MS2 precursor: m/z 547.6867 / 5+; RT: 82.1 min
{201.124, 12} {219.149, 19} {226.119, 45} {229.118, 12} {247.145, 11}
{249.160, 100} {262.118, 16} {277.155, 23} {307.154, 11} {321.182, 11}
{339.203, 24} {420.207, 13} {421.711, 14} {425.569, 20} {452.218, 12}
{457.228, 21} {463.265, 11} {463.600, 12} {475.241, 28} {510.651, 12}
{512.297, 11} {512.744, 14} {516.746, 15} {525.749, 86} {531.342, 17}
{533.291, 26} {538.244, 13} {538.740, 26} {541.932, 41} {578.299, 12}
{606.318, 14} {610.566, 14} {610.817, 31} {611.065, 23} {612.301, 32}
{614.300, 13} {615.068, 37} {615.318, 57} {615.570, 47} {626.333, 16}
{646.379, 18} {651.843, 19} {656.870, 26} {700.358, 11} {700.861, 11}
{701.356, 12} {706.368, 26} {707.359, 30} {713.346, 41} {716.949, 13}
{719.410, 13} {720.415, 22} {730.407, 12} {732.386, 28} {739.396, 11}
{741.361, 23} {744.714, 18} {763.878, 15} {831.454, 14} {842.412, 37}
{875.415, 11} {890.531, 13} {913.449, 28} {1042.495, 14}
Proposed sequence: IYPQIPDHLKEPFLEATDNSHLR as its M+1 isotope
P(correct): 0.90
Other candidates: none found
Modified residues: none
Formula: C124H189N33O37
Intensity explained: 27%
Bond coverage: 10 of 22
Taxon: Homo sapiens
Measured neutral mass: 2733.397 Da (M+1 peak)
Peak identities:
a2: 249.160
b2: 277.155
internal-PQI: 339.203
y7++: 421.711
y8++: 457.228
y4: 512.297
y9-H2O++: 512.744
y10++: 578.299
y5: 626.333
y12++: 700.358
y12++ 13C: 700.861
y12++ 13C2: 701.356
y6: 741.361
y19+++: 744.714
y7: 842.412
y8: 913.449
y9: 1042.495

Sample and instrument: The origin of the sample is Homo sapiens. Experimental condition: strain: U2OS; treatment: hydroxyurea; time: 24 h; extract: His10-SUMO-2 conjugate purification (denaturing). Digested with trypsin. Which fragmentation method? HCD.